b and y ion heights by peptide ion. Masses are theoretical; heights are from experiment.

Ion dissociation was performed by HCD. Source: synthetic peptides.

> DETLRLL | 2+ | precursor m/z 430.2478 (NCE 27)
132.10	70 y1
245.08	360 b2
245.19	40 y2
308.16	20 b5++
308.21	40 y5++
346.12	50 b3
364.70	10 b6++
401.29	160 y3
514.37	300 y4
615.31	70 b5
615.42	1000 y5
728.39	40 b6

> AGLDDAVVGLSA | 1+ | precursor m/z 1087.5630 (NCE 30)
177.09	100 y2
242.15	130 b3
357.18	510 b4
446.26	120 y5
472.20	590 b5
543.24	780 b6
545.33	50 y6
642.31	1000 b7
741.38	220 b8
798.40	270 b9
911.48	60 b10

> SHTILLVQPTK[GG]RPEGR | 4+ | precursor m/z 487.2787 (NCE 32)
175.12	20 y1
225.10	50 b2
232.14	50 y2
326.15	50 b3
352.20	60 y8+++
428.74	20 y6++
439.23	80 b4
458.24	40 y4
479.26	50 y7++
527.79	1000 y8++
552.31	230 b5
591.82	200 y9++
641.35	130 y10++
665.40	220 b6
697.90	30 y11++
754.44	20 y12++
764.47	50 b7

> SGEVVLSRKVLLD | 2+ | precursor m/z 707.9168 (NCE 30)
145.06	140 b2
247.13	170 y2
274.10	1000 b3
360.21	100 y3
373.17	670 b4
459.28	20 y4
472.24	320 b5
472.30	30 y8++
478.78	50 b9++
521.83	150 y9++
528.31	390 b10++
571.37	340 y10++
584.86	480 b11++
587.38	40 y5
635.89	100 y11++
641.40	280 b12++
664.40	60 y12++
672.36	30 b7
743.48	60 y6
830.51	330 y7
943.59	490 y8
956.55	180 b9
1042.66	410 y9
1055.62	240 b10
1141.73	80 y10
1168.70	100 b11

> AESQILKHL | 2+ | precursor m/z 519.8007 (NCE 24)
132.10	40 y1
201.09	360 b2
269.16	240 y2
288.12	60 b3
376.24	20 y6++
397.26	140 y3
416.18	100 b4
419.76	1000 y7++
454.25	330 b8++
484.28	180 y8++
510.34	270 y4
529.26	130 b5
623.42	190 y5
642.35	90 b6
751.48	70 y6
770.44	30 b7
838.51	400 y7
907.50	30 b8
967.56	10 y8

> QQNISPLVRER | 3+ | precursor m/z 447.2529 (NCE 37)
175.12	450 y1
257.12	20 b2
280.17	70 y4++
304.16	90 y2
336.71	40 y5++
385.24	720 y6++
428.75	1000 y7++
460.26	30 y3
485.30	280 y8++
542.32	660 y9++
559.33	50 y4
583.32	30 b10++
606.35	60 y10++
672.42	50 y5
769.47	130 y6
856.50	80 y7

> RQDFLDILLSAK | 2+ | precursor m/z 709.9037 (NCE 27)
147.11	583 y1
218.15	500 y2
305.18	750 y3
388.19	167 b6++
400.19	458 b3
418.27	667 y4
444.73	167 b7++
501.27	583 b8++
531.35	250 y5
601.33	167 b10++
644.43	667 y6
775.37	917 b6
888.46	667 b7
1001.54	1000 b8
1019.61	292 y9
1114.63	625 b9
1201.66	375 b10
1272.69	500 b11

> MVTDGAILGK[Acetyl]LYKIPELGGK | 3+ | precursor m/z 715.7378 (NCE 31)
147.11	70 y1
231.12	320 b2
261.16	180 y3
332.16	50 b3
374.24	150 y4
600.34	500 y6
672.90	240 y12++
713.42	150 y7
729.44	380 y13++
785.98	200 y14++
821.50	90 y15++
841.51	140 y8
850.01	340 y16++
907.52	260 y17++
958.05	1000 y18++
1004.58	200 y9
1007.58	140 y19++
1117.66	150 y10
1287.77	60 y11
1344.79	200 y12
1457.87	140 y13